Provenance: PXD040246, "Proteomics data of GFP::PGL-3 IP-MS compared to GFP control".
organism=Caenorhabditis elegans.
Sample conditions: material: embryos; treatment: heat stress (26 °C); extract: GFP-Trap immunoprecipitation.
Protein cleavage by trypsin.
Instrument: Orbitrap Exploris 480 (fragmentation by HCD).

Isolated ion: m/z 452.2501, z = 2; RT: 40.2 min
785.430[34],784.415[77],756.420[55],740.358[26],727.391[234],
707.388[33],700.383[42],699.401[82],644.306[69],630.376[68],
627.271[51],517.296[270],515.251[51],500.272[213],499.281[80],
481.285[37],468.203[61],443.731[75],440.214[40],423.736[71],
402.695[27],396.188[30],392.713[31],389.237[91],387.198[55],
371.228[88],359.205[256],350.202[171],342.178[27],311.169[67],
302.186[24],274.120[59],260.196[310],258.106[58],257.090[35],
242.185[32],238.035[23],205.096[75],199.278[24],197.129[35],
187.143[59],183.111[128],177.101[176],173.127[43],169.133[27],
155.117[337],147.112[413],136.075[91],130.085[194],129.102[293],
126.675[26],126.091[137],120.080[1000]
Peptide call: GFS[Dehydrated]LQELK
Match confidence: 90%
PTMs: dehydration on S3
Precursor error: -0.6 ppm
Cleavages seen: 7 of 7
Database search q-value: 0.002
Precursor neutral mass: 902.486 Da
Order taken from the database: none
Ion assignments: [(147.112, "y1"), (260.196, "y2"), (389.237, "y3"), (517.296, "y4"), (630.376, "y5"), (699.401, "y6"), (350.202, "y6^2+"), (423.736, "y7^2+"), (205.096, "b2"), (274.120, "b3"), (387.198, "b4"), (515.251, "b5"), (644.306, "b6"), (129.102, "y1-H2O"), (130.085, "y1-NH3"), (242.185, "y2-H2O"), (371.228, "y3-H2O"), (499.281, "y4-H2O"), (500.272, "y4-NH3"), (627.271, "b6-NH3"), (740.358, "b7-NH3"), (177.101, "a2"), (359.205, "a4"), (443.731, "precursor-NH3^2+"), (155.117, "internal-S[Dehydrated]L-CO"), (183.111, "internal-S[Dehydrated]L"), (258.106, "internal-QE"), (311.169, "internal-S[Dehydrated]LQ"), (440.214, "internal-S[Dehydrated]LQE"), (120.080, "imm F")]